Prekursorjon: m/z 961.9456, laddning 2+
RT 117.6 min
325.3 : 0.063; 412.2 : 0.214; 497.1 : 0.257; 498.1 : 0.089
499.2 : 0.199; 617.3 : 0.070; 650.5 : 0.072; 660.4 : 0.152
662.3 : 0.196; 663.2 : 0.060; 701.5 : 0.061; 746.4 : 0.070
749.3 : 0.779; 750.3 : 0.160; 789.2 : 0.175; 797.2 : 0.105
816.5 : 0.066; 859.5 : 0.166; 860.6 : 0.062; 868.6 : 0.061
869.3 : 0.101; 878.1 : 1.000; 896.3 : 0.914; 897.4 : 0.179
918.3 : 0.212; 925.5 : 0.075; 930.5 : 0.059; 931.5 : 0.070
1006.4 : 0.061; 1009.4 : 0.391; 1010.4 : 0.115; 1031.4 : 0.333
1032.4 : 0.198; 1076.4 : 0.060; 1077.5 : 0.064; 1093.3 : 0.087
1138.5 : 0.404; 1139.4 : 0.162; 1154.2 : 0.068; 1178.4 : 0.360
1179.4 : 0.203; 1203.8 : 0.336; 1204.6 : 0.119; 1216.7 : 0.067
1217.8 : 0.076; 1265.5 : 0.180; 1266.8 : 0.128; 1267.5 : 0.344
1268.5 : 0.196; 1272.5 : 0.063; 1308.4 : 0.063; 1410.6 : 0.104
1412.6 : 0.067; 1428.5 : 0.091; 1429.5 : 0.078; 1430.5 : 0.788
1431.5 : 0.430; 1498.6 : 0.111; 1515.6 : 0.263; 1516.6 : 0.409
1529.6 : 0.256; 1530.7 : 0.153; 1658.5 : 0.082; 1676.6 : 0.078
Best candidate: GDPQVYEELFSYSC[+57.0215]PK[+4.0251]
Match probability: 0.55
Precursor neutral mass: 1921.877 Da
Explained peaks: b10 (1178.4); b9 (1031.4); b13 (1515.6); b5 (497.1); b8 (918.3); b10 13C (1179.4); b9 13C (1032.4); b11 (1265.5); b7 (789.2); b6 (660.4); b13-NH3 (1498.6); b12-H2O (1410.6); b12 (1428.5); b5 13C (498.1); b14-NH3 (1658.5); b12 13C (1429.5)

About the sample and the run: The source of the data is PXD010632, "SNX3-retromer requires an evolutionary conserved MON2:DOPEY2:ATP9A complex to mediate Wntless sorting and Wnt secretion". The analysed material came from Homo sapiens. Conditions of this sample: strain: RPE-1; material: cell lysate; extract: GFP nanotrap immunoprecipitation; silac channels: GFP (light), GFP-SNX3 (medium), GFP-SNX12 (heavy). The digestion used trypsin. MS2 spectra: CID, acquired on LTQ Orbitrap Velos. Fragment tolerance: 0.5 m/z.